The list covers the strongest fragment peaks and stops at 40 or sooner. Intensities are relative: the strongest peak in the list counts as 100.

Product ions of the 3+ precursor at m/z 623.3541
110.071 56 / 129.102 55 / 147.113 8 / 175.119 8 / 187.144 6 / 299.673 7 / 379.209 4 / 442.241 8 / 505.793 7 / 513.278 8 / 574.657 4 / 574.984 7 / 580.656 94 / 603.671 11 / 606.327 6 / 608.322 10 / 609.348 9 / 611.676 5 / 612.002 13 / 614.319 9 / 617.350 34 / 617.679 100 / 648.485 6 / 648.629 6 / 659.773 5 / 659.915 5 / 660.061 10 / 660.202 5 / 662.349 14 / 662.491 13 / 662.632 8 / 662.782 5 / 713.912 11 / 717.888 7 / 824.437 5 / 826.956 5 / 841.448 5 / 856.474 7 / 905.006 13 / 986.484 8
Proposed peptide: RVADRLIGEGRVEVNGK (confidence 90%)
Calculated monoisotopic mass: 1867.0388 Da; Explained intensity: 42%; Cleavages seen: 5 of 16; From protein: Pseudouridine synthase (Amuc_0242, B2UMD6); Neutral mass: 1867.040 Da
Labelled peaks: 617.679: p-17^3+; 129.102: y1-18; 617.350: p-18^3+; 713.912: y13^2+; 442.241: b4; 147.113: y1; 856.474: y16^2+; 717.888: b13-17^2+; 299.673: b5^2+; 505.793: b9^2+; 824.437: b15-17^2+; 841.448: y8-17

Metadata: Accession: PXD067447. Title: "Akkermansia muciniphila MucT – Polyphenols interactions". Species of origin: Akkermansia muciniphila ATCC BAA-835. Sample details: strain: MucT (ATCC BAA-835); material: cells; medium: basal medium; treatment: vehicle control; time: 21 h. Proteins were cut into peptides with trypsin. Peptides were fragmented with HCD and the spectra were recorded on Orbitrap Exploris 480.